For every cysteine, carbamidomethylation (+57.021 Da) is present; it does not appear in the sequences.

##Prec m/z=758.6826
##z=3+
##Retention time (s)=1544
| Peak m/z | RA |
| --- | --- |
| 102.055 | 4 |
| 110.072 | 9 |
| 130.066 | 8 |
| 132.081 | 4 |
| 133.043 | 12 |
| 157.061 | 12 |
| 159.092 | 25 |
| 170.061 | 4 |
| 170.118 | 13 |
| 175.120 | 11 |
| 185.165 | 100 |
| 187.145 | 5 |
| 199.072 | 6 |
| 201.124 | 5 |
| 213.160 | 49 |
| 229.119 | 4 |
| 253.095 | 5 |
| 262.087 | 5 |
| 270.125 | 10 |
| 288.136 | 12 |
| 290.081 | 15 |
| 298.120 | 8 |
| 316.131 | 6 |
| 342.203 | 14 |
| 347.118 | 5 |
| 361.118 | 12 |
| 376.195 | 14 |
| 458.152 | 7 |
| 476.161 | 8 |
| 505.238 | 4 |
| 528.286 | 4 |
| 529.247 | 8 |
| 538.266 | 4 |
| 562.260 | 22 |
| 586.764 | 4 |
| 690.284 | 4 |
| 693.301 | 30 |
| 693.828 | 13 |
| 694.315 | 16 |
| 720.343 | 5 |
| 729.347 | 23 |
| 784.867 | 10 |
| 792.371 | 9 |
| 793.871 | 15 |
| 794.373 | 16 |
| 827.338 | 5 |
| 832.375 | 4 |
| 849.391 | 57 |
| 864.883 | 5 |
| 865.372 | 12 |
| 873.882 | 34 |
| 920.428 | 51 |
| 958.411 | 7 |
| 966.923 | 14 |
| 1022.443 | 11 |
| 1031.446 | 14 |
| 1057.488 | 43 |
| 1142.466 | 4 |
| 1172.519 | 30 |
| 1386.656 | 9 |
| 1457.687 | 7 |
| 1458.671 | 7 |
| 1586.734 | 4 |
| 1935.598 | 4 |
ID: LVEWCEAK[+86.0368]DHAGVMGESNR 90%
Mods: hydroxyisobutyrylation on K8
Molecular formula: C95H148N28O33S2
Explained intensity: 88%
Bonds covered: 16 of 18
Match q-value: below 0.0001
Measured neutral mass: 2273.026 Da
Order taken from the database: L1-V2, S17-N18
Peak labels:
* 102.055 = imm E
* 110.072 = imm H
* 133.043 = imm C(cam)
* 159.092 = imm W
* 175.120 = y1
* 185.165 = a2
* 201.124 = int. VE-CO
* 213.160 = b2
* 229.119 = int. VE
* 253.095 = int. DH
* 262.087 = int. CE-CO
* 288.136 = int. GVM
* 290.081 = int. CE
* 298.120 = int. EW-H2O
* 316.131 = int. EW
* 342.203 = b3
* 347.118 = int. WC
* 361.118 = int. CEA
* 376.195 = y3
* 458.152 = int. EWC-H2O
* 476.161 = int. EWC
* 505.238 = y4
* 528.286 = b4
* 529.247 = y10++
* 538.266 = int. AK[+86.0368]DH
* 562.260 = y5
* 586.764 = y11++
* 693.301 = y6
* 693.828 = y12++
* 720.343 = y13-H2O++
* 729.347 = y13++
* 784.867 = y14-H2O++
* 792.371 = y7
* 793.871 = y14++
* 794.373 = y14++ 13C
* 849.391 = y8
* 864.883 = y15-H2O++
* 865.372 = y15-NH3++
* 873.882 = y15++
* 920.428 = y9
* 958.411 = y16-NH3++
* 966.923 = y16++
* 1022.443 = y17-H2O++
* 1031.446 = y17++
* 1057.488 = y10
* 1172.519 = y11
* 1386.656 = y12
* 1457.687 = y13
* 1586.734 = y14

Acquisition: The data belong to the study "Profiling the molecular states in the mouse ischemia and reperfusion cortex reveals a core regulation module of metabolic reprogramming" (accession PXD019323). The sample material stems from Mus musculus. The study examines how lactate accumulating during the ischemia stage of ischemic stroke affects brain injury through protein lysine lactylation. Label-free proteome and lactylproteome profiling compared mouse ischemic cortex from sham mice, mice after 6 h ischemia, and mice after 1.5 h ischemia plus 24 h reperfusion, with three replicates per group. The sample was digested using trypsin. Instrument = Q Exactive Plus; fragmentation = HCD.